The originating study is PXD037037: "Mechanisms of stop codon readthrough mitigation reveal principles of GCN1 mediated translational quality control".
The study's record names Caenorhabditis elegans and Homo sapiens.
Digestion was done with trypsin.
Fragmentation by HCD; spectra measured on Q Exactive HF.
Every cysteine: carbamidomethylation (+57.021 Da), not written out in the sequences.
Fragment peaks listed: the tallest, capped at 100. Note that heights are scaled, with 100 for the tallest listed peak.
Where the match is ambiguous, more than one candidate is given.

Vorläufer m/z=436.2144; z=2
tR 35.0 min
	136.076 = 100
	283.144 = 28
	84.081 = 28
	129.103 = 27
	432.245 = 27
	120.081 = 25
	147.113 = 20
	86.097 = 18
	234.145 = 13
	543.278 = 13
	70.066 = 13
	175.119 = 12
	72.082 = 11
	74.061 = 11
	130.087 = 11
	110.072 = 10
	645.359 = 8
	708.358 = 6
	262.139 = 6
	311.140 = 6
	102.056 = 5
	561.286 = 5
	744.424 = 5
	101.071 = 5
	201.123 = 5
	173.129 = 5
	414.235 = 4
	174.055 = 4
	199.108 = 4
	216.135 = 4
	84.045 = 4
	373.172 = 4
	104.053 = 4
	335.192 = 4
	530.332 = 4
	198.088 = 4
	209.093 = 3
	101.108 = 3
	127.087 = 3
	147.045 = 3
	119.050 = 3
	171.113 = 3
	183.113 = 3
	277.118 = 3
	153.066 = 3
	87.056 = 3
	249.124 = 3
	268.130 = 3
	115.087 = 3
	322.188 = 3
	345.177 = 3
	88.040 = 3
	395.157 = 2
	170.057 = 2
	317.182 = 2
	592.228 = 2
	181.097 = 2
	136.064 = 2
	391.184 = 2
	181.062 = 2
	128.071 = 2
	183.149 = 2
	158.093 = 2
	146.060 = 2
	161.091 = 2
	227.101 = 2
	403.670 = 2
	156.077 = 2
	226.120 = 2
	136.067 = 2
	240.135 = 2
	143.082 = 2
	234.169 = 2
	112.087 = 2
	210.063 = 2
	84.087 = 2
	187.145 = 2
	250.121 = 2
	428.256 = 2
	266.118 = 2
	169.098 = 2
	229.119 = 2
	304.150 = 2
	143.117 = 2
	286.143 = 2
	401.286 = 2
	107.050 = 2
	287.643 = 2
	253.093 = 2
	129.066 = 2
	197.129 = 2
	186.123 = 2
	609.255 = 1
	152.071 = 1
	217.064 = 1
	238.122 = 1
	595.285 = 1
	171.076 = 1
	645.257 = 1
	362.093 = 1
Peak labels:
ion	m/z
y1	147.113
y2	234.145
y3	335.192
y4	432.245
y5	561.286
y6	708.358
b2	311.140
y1-H2O	129.103
y1-NH3	130.087
y2-H2O	216.135
y3-H2O	317.182
y4-H2O	414.235
y5-H2O	543.278
a2	283.144
internal PT-CO	171.113
internal PT-H2O	181.097
internal PT	199.108
internal EP-H2O	209.093
internal EP	227.101
internal FE-CO	249.124
internal FE	277.118
immonium P	70.066
immonium T	74.061
immonium E-H2O	84.045
immonium K-NH3	84.081
immonium K	101.108
immonium E	102.056
immonium F	120.081
immonium Y	136.076
Rank 1: YFEPTSK
Est. probability: 0.99
Elemental formula: C41H58N8O13
Monoisotopic mass: 870.4123 Da
Mass error: +2.2 ppm
Explained intensity: 64%
Bonds covered: 6 of 6
Measured neutral mass: 870.414 Da